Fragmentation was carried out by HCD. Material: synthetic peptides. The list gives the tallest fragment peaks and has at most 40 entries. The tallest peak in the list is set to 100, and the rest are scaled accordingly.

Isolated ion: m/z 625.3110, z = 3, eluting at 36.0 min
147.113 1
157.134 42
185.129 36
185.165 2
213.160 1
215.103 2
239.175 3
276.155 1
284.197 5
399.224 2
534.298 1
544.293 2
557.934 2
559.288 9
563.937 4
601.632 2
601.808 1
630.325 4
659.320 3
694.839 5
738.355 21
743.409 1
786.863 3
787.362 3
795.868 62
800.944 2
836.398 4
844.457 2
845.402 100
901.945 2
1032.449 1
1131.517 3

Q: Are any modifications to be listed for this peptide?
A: No, none.

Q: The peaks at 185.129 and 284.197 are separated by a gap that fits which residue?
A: Difference 99.068, in line with valine (V) (residue mass 99.068).

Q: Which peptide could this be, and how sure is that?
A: ALVDSADDDKTLAPWEK
Est. probability: 99%

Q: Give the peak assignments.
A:
m/z 147.113: y1
m/z 276.155: y2
m/z 559.288: y4
m/z 630.325: y5
m/z 743.409: y6
m/z 844.457: y7
m/z 544.293: y9++
m/z 601.808: y10++
m/z 659.320: y11++
m/z 694.839: y12++
m/z 738.355: y13++
m/z 795.868: y14++
m/z 845.402: y15++
m/z 563.937: y15+++
m/z 901.945: y16++
m/z 601.632: y16+++
m/z 185.129: b2
m/z 284.197: b3
m/z 399.224: b4
m/z 1131.517: b11
m/z 786.863: y14-H2O++
m/z 836.398: y15-H2O++
m/z 157.134: a2
m/z 185.165: int. LV-CO
m/z 213.160: int. LV
m/z 215.103: int. VD
m/z 787.362: y14-H2O++ 13C